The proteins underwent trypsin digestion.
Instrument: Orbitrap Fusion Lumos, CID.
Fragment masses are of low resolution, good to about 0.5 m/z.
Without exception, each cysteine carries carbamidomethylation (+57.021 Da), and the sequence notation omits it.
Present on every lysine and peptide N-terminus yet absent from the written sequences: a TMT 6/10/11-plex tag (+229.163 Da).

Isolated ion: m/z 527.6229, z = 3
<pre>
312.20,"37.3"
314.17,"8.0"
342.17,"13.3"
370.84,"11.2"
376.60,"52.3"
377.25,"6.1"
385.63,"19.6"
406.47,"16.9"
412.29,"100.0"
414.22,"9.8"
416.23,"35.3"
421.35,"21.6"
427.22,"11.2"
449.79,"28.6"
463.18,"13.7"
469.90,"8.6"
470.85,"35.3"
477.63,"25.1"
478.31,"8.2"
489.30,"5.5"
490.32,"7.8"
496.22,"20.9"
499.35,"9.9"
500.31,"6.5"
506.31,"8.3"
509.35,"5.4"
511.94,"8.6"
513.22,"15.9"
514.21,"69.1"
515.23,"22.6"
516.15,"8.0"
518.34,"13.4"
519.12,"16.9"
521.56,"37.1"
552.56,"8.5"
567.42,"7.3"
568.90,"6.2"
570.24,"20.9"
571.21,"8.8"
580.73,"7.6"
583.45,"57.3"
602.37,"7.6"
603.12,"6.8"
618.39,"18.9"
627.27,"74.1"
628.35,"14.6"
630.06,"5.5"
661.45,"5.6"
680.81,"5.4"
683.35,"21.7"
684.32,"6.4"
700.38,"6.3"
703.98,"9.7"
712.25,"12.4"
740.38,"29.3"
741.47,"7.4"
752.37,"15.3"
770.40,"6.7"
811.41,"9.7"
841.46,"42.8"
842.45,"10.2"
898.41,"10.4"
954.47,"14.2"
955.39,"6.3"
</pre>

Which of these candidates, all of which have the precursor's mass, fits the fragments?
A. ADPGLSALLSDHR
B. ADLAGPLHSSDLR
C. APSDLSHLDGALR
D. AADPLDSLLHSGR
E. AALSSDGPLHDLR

Candidate A. Count the b and y ions that match: 21 for A, 6 for B, 3 for C, 5 for D and 1 for E.

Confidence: confident, 99%
Peak labels:
y(2)	312.20
y(3)	427.22
y(4)	514.21
y(5)	627.27
y(5)++	314.17
y(6)	740.38
y(6)++	370.84
y(7)	811.41
y(7)++	406.47
y(8)	898.41
y(8)++	449.79
y(9)++	506.31
y(11)++	583.45
b(2)	416.23
b(3)	513.22
b(4)	570.24
b(5)	683.35
b(6)	770.40
b(6)++	385.63
b(7)	841.46
b(7)++	421.35
b(8)	954.47
b(12)++	703.98
b(6)-H2O	752.37
b(6)-H2O++	376.60
b(7)-H2O++	412.29
b(10)-H2O++	568.90
parent-H2O+++	521.56
y(4) isotope	515.23
b(4) isotope	571.21
y(5) isotope	628.35
b(5) isotope	684.32
y(6) isotope	741.47
b(7) isotope	842.45
b(8) isotope	955.39